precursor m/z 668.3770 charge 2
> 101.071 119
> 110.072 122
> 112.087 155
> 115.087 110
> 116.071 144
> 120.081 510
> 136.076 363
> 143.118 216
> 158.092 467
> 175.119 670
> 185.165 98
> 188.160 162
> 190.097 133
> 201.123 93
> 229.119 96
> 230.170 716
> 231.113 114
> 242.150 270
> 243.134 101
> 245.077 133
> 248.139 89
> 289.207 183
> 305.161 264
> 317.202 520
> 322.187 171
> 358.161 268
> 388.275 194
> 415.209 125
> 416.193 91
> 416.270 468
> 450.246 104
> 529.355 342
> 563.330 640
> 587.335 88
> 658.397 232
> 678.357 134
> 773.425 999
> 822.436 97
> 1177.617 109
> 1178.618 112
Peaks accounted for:
ion	m/z
y1 +R	175.119
y2 +F	322.187
y3 +Q	450.246
y4 +L	563.330
y5 +D	678.357
b1 +[+229.1629]-S	317.202
b2 +V	416.270
b3 +L	529.355
b4 +E	658.397
b5 +D	773.425
y1-NH3	158.092
y2-NH3	305.161
a1	289.207
a2	388.275
int(DL-CO)	201.123
int(DL)	229.119
int(LQ)	242.150
int(LE)	243.134
int(ED)	245.077
int(LED)	358.161
Imm-Q	101.071
Imm-R-NH3	112.087
Imm-F	120.081
tag ion	230.170
First choice: [+229.1629]-SVLEDLQFR, probability 99%
PTMs: a TMT 6/10/11-plex tag on the N-terminus | Calculated mass: 1334.7397 Da | Precursor error: -0.2 ppm | Matched intensity: 78% | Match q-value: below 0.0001 | Order not fixed by the main ion series: none

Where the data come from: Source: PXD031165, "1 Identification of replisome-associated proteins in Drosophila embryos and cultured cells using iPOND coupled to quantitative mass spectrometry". Sample organism: Drosophila melanogaster. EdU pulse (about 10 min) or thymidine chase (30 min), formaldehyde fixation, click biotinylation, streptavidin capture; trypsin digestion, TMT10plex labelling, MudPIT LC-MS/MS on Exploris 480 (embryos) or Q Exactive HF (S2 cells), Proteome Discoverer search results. Recorded for this sample: material: whole embryos; time: 3-5 h after egg laying (post-MZT); extract: iPOND streptavidin pull-down of EdU-labelled nascent chromatin; multiplexed conditions: EdU pulse and thymidine chase replicates. The enzyme used for digestion was trypsin. Spectra were acquired by HCD fragmentation.